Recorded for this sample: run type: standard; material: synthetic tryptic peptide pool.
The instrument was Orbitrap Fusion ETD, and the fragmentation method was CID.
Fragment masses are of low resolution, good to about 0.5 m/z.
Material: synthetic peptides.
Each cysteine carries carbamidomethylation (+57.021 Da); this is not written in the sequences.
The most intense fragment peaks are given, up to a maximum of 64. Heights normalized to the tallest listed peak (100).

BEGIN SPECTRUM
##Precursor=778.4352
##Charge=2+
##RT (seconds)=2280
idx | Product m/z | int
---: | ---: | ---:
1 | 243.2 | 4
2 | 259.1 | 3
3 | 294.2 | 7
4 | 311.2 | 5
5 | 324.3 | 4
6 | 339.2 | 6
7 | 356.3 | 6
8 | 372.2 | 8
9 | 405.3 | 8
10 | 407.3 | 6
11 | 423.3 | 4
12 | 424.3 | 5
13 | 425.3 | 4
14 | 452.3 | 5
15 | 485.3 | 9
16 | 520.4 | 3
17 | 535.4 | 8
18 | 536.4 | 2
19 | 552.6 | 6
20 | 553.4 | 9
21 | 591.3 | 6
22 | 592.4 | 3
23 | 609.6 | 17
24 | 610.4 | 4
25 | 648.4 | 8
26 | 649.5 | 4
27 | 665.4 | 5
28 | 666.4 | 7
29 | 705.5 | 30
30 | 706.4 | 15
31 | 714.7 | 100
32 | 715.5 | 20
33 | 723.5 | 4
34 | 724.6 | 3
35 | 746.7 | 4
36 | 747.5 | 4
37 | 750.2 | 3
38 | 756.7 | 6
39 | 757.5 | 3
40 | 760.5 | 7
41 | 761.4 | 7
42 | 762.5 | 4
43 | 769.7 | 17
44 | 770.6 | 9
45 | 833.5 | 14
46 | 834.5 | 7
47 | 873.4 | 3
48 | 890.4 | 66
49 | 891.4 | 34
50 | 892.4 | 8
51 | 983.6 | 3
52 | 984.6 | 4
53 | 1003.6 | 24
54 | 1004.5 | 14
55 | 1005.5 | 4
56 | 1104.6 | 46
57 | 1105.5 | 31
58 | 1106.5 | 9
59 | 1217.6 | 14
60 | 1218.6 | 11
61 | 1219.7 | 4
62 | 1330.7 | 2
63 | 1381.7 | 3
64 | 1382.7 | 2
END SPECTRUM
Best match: GAPIITLGKNWTER 0.99
PTMs: none
Chemical formula: C70H114N20O20
Calculated monoisotopic mass: 1554.8518 Da
Intensity explained: 71%
Backbone bonds with an ion: 9 of 13
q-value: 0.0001
Observed mass: 1554.856 Da
Stretches of unproven order: G1-A2, P3-I4, K9-N10, T12-E13
Interpreted peaks: 714.7: y12++, 890.4: y7+, 1104.6: y9+, 891.4: y7+ iso1, 1105.5: y9+ iso1, 705.5: y5+ or b8-H2O+, 1003.6: y8+, 609.6: y10++, 769.7: p-H2O++, 1217.6: y10+, 833.5: y6+, 1004.5: y8+ iso1, 1218.6: y10+ iso1, 553.4: b6+, 535.4: b6-H2O+, 648.4: b7-H2O+, 405.3: y3+, 666.4: b7+, 591.3: y4+, 339.2: b4+, 452.3: b5+, 424.3: a5+, 311.2: a4+, 723.5: b8+, 649.5: b7-H2O+ iso1, 592.4: y4+ iso1, 1381.7: b13+, 873.4: y7-NH3+, 1382.7: b13+ iso1